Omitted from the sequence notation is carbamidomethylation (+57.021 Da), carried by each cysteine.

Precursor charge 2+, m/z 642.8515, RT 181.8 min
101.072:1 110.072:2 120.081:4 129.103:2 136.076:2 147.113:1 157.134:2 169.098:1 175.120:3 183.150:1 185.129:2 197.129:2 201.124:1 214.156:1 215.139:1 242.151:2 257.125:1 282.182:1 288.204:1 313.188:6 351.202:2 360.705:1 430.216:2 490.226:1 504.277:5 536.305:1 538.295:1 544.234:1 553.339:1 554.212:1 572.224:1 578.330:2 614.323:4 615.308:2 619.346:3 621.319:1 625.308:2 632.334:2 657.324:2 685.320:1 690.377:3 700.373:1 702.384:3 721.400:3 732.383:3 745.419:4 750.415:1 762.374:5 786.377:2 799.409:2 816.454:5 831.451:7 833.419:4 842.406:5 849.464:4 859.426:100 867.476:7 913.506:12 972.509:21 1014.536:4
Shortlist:
1. ALQLPGCAWLR [high]
Elemental formula: C58H93N17O14S
Calculated mass: 1283.6809 Da
Matched intensity: 56%
Backbone bonds with an ion: 6 of 10
Protein's organism: Toxoplasma gondii
Precursor neutral mass: 1283.688 Da
Assignments: {"101.072": "Q immonium", "157.134": "a2+", "175.120": "y1+", "185.129": "b2+", "214.156": "LQ-CO internal", "242.151": "LQ internal", "288.204": "y2+", "313.188": "b3+", "430.216": "y7++", "685.320": "PGCAWL internal", "762.374": "y6+", "842.406": "y7-NH3+", "859.426": "y7+", "972.509": "y8+"}

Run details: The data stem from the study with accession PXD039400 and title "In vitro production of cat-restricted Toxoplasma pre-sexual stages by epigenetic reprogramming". Species listed for the study: Homo sapiens and Toxoplasma gondii RH. Conditions of this sample: strain: RH AP2XII-1 mAID / AP2XI-2 mAID; material: infected human foreskin fibroblast cells; genotype: AP2XII-1 and AP2XI-2 conditional double knockdown (auxin-inducible degron); treatment: indole-3-acetic acid (AP2 depletion); time: 48 h; medium: DMEM with 10% fetal bovine serum. Proteins were proteolysed with trypsin. Instrument | Q Exactive HF.